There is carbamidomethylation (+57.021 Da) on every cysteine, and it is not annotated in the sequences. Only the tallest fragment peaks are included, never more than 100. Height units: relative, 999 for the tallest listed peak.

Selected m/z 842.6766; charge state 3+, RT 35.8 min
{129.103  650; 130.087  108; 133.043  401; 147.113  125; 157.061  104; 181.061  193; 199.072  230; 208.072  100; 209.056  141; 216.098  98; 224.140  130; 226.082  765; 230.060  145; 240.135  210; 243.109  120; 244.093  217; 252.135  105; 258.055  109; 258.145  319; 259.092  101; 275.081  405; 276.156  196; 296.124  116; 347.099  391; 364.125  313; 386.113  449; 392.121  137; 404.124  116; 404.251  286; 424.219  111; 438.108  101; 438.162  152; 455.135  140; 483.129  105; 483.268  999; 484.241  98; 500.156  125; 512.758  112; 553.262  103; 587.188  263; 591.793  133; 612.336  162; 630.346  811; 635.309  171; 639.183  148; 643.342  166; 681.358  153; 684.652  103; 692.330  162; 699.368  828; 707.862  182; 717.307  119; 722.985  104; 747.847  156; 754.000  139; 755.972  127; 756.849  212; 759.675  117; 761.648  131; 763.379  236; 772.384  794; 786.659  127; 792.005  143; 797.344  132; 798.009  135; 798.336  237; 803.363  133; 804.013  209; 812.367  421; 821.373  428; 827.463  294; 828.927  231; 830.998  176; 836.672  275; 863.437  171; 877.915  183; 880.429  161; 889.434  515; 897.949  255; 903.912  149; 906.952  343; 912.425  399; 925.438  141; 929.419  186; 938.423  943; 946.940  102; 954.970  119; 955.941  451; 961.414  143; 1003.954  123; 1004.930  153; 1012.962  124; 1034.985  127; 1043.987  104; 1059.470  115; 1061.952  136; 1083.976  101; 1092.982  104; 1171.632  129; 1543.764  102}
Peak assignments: 147.113 -> y1 +K; 276.156 -> y2 +E; 404.251 -> y3 +K; 630.346 -> y5 +PE; 797.344 -> y6 +S[+79.9663]; 925.438 -> y7 +K; 512.758 -> y8 2+ +V; 591.793 -> y10 2+ +GT; 635.309 -> y11 2+ +S; 692.330 -> y12 2+ +N; 756.849 -> y13 2+ +E; 821.373 -> y14 2+ +E; 877.915 -> y15 2+ +I; 961.414 -> y16 2+ +S[+79.9663]; 1004.930 -> y17 2+ +S; 1061.952 -> y18 2+ +N; 761.648 -> y19 3+ +C; 244.093 -> b2 +EN; 404.124 -> b3 +C; 129.103 -> y1-H2O; 130.087 -> y1-NH3; 258.145 -> y2-H2O; 612.336 -> y5-H2O; 699.368 -> y6-H3PO4; 827.463 -> y7-H3PO4; 1171.632 -> y11-H3PO4; 643.342 -> y12-H3PO4 2+; 707.862 -> y13-H3PO4 2+; 747.847 -> y13-H2O 2+; 1543.764 -> y14-H3PO4; 772.384 -> y14-H3PO4 2+; 812.367 -> y14-H2O 2+; 828.927 -> y15-H3PO4 2+; 912.425 -> y16-H3PO4 2+; 955.941 -> y17-H3PO4 2+; 1012.962 -> y18-H3PO4 2+; 1092.982 -> y19-H3PO4 2+; 226.082 -> b2-H2O; 386.113 -> b3-H2O; 500.156 -> b4-H2O; 587.188 -> b5-H2O; 216.098 -> a2; 836.672 -> precursor-H2O 3+; 259.092 -> internal EE; 275.081 -> internal NC; 484.241 -> internal PEKE; 133.043 -> imm. C(cam)
Putative peptide: ENCNSS[+79.9663]IEENSGTVKS[+79.9663]PEKEK
Probability: 0.98
Molecular formula: C94H158N28O47P2S | Monoisotopic mass: 2525.0030 Da | Error: +2.0 ppm | Intensity explained: 55% | Bond coverage: 17 of 20 | Organism: Mus musculus | Measured neutral mass: 2525.008 Da | Residues the ladder does not order: E1-N2, G12-T13, P17-E18

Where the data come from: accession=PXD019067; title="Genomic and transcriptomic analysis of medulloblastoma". The specimen is from Mus musculus. Sample conditions: material: cerebellar neural progenitor cells (primary culture); extract: phosphopeptides. Digestion of the proteins employed trypsin. The instrument was LTQ Orbitrap Elite.